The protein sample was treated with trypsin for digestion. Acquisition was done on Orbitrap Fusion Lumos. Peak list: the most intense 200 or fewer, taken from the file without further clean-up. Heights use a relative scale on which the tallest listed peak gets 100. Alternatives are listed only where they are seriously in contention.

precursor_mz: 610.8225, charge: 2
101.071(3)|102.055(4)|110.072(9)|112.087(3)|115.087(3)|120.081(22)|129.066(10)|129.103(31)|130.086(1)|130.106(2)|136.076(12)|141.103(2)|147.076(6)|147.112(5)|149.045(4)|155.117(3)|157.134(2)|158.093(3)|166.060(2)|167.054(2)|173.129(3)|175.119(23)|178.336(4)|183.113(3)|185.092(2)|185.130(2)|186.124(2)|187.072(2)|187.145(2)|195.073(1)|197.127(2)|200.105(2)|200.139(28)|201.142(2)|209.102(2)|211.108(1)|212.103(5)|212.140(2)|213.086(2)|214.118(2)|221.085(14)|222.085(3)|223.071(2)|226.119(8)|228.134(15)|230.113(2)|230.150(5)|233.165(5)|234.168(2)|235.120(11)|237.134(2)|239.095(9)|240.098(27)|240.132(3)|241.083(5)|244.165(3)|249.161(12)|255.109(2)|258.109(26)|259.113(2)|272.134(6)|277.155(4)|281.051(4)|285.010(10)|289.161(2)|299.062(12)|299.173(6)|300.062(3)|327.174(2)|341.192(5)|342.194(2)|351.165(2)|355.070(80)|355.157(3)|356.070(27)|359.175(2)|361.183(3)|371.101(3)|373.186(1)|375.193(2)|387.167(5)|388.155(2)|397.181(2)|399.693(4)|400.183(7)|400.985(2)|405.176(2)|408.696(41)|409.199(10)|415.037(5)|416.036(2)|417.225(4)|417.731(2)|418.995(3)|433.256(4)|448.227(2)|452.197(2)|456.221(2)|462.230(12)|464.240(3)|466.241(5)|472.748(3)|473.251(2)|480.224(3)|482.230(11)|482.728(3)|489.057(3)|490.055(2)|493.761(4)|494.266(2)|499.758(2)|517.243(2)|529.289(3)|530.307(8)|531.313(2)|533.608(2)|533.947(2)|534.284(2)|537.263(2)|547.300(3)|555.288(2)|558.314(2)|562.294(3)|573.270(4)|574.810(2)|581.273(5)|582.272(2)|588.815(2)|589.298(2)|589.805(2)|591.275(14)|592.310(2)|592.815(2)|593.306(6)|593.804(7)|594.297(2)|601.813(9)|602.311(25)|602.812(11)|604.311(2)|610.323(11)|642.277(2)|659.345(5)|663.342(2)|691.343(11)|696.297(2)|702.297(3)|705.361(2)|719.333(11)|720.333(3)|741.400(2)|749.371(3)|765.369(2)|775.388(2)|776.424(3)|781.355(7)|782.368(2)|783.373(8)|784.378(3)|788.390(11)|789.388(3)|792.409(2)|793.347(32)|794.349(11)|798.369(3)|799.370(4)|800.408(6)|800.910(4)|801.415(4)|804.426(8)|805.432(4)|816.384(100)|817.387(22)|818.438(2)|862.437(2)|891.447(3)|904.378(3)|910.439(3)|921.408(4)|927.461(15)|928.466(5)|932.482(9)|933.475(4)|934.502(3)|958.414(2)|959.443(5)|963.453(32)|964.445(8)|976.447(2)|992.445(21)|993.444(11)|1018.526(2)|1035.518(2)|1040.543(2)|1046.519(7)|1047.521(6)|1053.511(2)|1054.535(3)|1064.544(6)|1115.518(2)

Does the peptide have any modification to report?
The answer is no.

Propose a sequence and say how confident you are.
  YIREELQNR, 99%

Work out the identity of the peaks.
y1: 175.119
y2: 289.161
y3: 417.225
y4: 530.307
y5: 659.345
y6: 788.390
y7^2+: 472.748
y8^2+: 529.289
b2: 277.155
b3: 433.256
b4: 562.294
b5: 691.343
b6: 804.426
b7: 932.482
b8: 1046.519
y1-NH3: 158.093
y2-NH3: 272.134
y7-NH3: 927.461
y7-NH3^2+: 464.240
y8-NH3: 1040.543
a2: 249.161
a5: 663.342
a8: 1018.526
precursor-H2O^2+: 601.813
precursor-NH3^2+: 602.311
Imm-Q: 101.071
Imm-E: 102.055
Imm-R-NH3: 112.087
Imm-Y: 136.076
y7^2+ isotope: 473.251
y4 isotope: 531.313
precursor-NH3^2+ isotope: 602.812
y6 isotope: 789.388
b6 isotope: 805.432
y7-NH3 isotope: 928.466
b8 isotope: 1047.521
Looks chimeric with: EQFPQETADR (2+, m/z 610.78): b2 258.109, y3 361.183, b3 405.176, y4 462.230, y5 591.275, y6 719.333, y7 816.384, y8 963.453